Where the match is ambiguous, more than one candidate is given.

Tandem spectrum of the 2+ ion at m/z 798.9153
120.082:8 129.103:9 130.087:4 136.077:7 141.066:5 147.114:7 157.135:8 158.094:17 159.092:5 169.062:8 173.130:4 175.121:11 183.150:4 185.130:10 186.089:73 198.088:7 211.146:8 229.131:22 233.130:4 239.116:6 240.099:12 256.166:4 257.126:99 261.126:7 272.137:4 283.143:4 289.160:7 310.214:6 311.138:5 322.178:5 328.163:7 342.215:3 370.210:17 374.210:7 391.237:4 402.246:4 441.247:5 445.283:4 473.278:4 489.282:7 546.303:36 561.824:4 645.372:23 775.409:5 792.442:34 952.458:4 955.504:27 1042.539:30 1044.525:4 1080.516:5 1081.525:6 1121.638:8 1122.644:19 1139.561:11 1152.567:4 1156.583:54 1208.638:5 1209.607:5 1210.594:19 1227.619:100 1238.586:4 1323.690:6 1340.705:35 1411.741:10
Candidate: NAAIANSYFVGSINR 0.99
Mods: none | Elemental formula: C70H109N21O22 | Matched intensity: 81% | Backbone bonds with an ion: 13 of 14 | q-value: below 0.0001 | Observed mass: 1595.816 Da | Order not shown by the fragments: N1-A2
Identified fragments: {"y11": 1227.619, "b3": 257.126, "b2": 186.089, "y10": 1156.583, "y5": 546.303, "y12": 1340.705, "y7": 792.442, "y9": 1042.539, "y8": 955.504, "y6": 645.372, "a3": 229.131, "y11-NH3": 1210.594, "a2": 158.094, "b4": 370.210, "b3-NH3": 240.099, "y10-NH3": 1139.561, "y1": 175.121, "int. AI": 185.130, "y13": 1411.741, "immonium F": 120.082, "int. AI-CO": 157.135, "b2-NH3": 169.062, "immonium Y": 136.077, "y4": 489.282, "y2": 289.160, "b3-H2O": 239.116, "y11-H2O": 1209.607, "b5": 441.247, "y7-NH3": 775.409, "int. AAI": 256.166, "b9": 952.458, "y2-NH3": 272.137, "y3": 402.246, "a4": 342.215}

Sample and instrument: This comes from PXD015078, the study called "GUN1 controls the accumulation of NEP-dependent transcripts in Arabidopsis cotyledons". Sample source (organism): Arabidopsis thaliana. Peptides were produced with trypsin as the protease. Instrument used: Q Exactive.